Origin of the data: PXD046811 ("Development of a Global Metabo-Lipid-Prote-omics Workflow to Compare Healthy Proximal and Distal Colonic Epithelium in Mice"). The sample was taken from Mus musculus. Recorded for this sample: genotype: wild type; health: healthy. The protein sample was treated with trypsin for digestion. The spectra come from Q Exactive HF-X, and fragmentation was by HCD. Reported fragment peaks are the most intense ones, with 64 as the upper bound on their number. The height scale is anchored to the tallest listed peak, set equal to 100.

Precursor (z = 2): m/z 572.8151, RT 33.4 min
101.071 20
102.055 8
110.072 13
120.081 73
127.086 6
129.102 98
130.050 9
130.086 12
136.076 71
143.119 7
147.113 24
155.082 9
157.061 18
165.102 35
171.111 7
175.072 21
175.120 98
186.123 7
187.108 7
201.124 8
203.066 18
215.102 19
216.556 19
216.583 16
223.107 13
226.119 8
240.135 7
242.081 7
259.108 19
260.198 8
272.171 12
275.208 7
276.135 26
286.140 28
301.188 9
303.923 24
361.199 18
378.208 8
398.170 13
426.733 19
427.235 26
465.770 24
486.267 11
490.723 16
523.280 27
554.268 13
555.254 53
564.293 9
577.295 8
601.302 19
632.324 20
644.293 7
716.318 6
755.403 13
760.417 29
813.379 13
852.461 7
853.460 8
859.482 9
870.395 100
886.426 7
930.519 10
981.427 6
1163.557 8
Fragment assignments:
y1	147.113
y2	260.198
y5	632.324
y6	760.417
y7	859.482
y8	930.519
y8²⁺	465.770
y9²⁺	523.280
b2	215.102
b3	286.140
y1-H2O	129.102
y1-NH3	130.086
a2	187.108
precursor-NH3²⁺	564.293
Imm-E	102.055
Possible sequences:
1) VDAVKEENLK | almost certain
PTMs: none; Monoisotopic mass: 1143.6136 Da; Mass error: +1.8 ppm; Intensity explained: 26%; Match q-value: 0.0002; Source protein: Short coiled-coil protein (Scoc, Q78YZ6); Protein positions: 84-93; Species: Mus musculus